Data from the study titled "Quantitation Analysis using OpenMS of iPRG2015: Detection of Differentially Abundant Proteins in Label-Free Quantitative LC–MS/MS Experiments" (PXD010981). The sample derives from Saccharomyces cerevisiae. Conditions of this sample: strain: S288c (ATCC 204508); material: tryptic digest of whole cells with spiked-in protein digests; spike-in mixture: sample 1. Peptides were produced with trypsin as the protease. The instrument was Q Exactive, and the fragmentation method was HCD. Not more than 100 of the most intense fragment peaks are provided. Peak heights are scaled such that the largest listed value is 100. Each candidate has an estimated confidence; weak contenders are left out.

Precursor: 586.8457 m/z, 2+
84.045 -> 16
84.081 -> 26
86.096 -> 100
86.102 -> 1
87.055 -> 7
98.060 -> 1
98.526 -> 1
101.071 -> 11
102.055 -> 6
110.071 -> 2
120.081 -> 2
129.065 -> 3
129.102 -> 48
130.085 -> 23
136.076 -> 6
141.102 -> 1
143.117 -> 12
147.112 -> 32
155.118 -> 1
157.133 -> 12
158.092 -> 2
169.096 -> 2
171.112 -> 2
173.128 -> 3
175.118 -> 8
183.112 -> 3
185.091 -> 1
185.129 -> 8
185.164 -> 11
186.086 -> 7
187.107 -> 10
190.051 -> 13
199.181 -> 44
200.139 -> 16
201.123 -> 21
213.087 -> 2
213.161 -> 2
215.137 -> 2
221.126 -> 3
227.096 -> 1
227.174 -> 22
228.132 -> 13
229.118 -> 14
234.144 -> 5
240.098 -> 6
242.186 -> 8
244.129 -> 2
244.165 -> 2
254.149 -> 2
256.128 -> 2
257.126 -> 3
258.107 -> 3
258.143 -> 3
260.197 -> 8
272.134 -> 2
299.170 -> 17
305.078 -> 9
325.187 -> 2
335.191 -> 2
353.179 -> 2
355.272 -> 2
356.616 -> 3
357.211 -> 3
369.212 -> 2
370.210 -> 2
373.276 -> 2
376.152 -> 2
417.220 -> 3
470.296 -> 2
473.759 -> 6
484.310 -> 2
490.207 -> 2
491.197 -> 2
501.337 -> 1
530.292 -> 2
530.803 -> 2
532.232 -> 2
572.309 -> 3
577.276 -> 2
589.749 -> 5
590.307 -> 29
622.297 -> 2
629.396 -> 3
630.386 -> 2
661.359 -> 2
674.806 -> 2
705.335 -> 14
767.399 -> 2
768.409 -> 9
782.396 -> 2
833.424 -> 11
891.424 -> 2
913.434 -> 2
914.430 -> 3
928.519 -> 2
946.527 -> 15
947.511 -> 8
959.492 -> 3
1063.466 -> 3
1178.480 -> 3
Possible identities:
#1 IILKDPSATSK (99%)
Intensity explained: 53%
Organism: Saccharomyces cerevisiae
Observed mass: 1171.677 Da
Order not fixed by the main ion series: P6-A8
Peak annotations:
immonium K-NH3 84.08
immonium L/I 86.10
y1-H2O 129.10
y1-NH3 130.09
y1 147.11
int PS 185.09
a2 199.18
int DP 213.09
b2 227.17
y2 234.14
int LK 242.19
int KD 244.13
int PSA 256.13
y3 335.19
y7²⁺ 353.18
int LKD 357.21
y8²⁺ 417.22
int ILKD 470.30
y9²⁺ 473.76
y6-H2O 572.31
y6 590.31
y7 705.34
y8 833.42
y9-H2O 928.52
y9 946.53